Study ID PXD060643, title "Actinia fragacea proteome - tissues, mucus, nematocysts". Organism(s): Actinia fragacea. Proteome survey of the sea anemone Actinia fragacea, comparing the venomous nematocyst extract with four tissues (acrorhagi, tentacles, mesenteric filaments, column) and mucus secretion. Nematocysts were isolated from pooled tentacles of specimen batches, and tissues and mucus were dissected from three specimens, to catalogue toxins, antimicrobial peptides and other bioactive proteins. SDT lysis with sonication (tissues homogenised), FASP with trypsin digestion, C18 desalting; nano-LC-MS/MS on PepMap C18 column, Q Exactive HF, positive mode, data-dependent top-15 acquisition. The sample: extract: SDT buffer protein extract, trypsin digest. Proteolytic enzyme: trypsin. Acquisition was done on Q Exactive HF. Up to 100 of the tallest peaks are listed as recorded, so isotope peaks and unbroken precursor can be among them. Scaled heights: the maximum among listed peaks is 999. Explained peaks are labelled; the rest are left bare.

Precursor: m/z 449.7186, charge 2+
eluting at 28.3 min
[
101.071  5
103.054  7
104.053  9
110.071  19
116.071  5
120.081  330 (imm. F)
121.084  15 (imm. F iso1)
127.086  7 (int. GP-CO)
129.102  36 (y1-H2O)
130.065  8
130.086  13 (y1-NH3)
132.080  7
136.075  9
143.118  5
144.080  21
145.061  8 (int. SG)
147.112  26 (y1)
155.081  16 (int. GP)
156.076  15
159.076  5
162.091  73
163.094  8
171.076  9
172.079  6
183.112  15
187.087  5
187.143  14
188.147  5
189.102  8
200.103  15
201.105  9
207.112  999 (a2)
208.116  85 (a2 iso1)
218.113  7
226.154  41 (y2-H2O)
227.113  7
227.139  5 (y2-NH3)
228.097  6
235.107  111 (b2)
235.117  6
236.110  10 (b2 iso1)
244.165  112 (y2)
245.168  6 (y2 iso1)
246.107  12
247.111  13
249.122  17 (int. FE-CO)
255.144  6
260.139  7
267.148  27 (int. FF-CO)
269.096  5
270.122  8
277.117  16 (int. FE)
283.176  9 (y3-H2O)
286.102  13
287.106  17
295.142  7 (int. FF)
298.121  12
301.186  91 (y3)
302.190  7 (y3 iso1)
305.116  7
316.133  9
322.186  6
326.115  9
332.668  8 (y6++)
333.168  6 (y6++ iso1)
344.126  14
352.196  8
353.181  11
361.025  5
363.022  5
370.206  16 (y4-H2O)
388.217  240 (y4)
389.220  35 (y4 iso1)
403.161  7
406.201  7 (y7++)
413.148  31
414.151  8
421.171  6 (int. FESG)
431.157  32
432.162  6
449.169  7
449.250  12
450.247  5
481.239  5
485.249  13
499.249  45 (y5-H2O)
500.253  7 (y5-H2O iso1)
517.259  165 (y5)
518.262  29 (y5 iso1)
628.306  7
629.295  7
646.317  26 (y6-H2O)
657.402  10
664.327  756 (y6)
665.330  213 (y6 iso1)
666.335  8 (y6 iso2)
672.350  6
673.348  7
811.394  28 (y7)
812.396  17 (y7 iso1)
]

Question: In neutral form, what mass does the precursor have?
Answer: Applying (m/z − 1.00728) × 2 yields 897.423 Da.

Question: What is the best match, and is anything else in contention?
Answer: SFFESGPK (prob. 99%)